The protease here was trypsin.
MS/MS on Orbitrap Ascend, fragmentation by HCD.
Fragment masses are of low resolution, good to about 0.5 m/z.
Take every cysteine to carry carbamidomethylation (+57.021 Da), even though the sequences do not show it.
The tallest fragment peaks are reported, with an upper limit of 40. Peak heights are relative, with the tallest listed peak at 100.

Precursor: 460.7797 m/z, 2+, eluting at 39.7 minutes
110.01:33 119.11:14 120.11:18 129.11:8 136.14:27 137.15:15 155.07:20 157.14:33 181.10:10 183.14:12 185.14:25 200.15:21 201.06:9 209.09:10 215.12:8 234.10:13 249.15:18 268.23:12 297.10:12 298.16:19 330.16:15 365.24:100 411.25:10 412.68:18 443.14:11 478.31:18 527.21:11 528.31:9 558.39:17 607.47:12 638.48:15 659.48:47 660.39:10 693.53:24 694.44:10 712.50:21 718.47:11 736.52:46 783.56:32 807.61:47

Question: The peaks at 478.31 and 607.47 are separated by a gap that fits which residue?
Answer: The peaks are 129.16 apart, matching glutamate (E) with residue mass 129.04.

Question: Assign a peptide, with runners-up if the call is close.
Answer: LAEEIPLK[+8.0142] (prob. 0.99)

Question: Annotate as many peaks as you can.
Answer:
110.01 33 ?
119.11 14 ?
120.11 18 ?
129.11 8 ?
136.14 27 ?
137.15 15 ?
155.07 20 y1
157.14 33 a2
181.10 10 ?
183.14 12 ?
185.14 25 b2
200.15 21 ?
201.06 9 ?
209.09 10 ?
215.12 8 ?
234.10 13 ?
249.15 18 ?
268.23 12 y2
297.10 12 ?
298.16 19 ?
330.16 15 ?
365.24 100 y3
411.25 10 ?
412.68 18 ?
443.14 11 b4
478.31 18 y4
527.21 11 ?
528.31 9 ?
558.39 17 ?
607.47 12 y5
638.48 15 ?
659.48 47 ?
660.39 10 ?
693.53 24 ?
694.44 10 ?
712.50 21 ?
718.47 11 y6-H2O
736.52 46 y6
783.56 32 ?
807.61 47 y7

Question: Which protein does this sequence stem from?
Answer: Insulin-like growth factor 2 mRNA-binding protein 2 (IGF2BP2, Q9Y6M1), residues 271 to 278.

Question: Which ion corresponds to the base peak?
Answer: The ion at m/z 365.24 is y3, corresponding to the last 3 residues (PLK), charge 1+.

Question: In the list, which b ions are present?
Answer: b2 and b4.

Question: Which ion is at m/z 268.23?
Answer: m/z 268.23 = y2; the last 2 residues (LK), charge 1+.